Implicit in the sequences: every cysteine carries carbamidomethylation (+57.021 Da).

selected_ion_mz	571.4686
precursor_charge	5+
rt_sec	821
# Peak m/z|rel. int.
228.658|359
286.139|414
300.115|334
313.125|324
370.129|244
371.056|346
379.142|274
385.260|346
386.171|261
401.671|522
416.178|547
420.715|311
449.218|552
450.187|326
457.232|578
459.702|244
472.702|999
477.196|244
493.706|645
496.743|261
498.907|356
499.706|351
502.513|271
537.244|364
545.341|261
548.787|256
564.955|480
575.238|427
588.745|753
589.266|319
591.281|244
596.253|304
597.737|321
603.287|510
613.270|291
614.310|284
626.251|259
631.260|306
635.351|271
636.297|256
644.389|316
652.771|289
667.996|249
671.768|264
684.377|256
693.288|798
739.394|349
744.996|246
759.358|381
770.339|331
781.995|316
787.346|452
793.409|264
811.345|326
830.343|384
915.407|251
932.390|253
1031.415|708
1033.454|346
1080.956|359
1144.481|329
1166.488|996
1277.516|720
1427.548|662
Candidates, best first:
  DEYERHNSYTCEATHKTSTSPIVK (90%)
Modifications: only the fixed ones | Molecular formula: C120H185N35O44S | Monoisotopic mass: 2852.3035 Da | Bond coverage: 7 of 23 | Observed mass: 2852.307 Da | Residues the ladder does not order: D1-R5, T10-E12, A13-S18, T19-K24
Matched peaks:
286.139,internal-TSP
472.702,b7^2
588.745,b9-H2O^2
597.737,b9^2
635.351,y12^2
644.389,y6
693.288,b5
830.343,b6
1031.415,b8
1277.516,b10-H2O

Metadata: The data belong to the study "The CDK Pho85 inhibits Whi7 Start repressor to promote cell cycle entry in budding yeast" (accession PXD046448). Material from Saccharomyces cerevisiae was analysed. Sample details: genotype: wild type; method: TiO2 phospho enrichment, timsTOF Flex ddaPASEF. Peptides were generated by digestion with trypsin.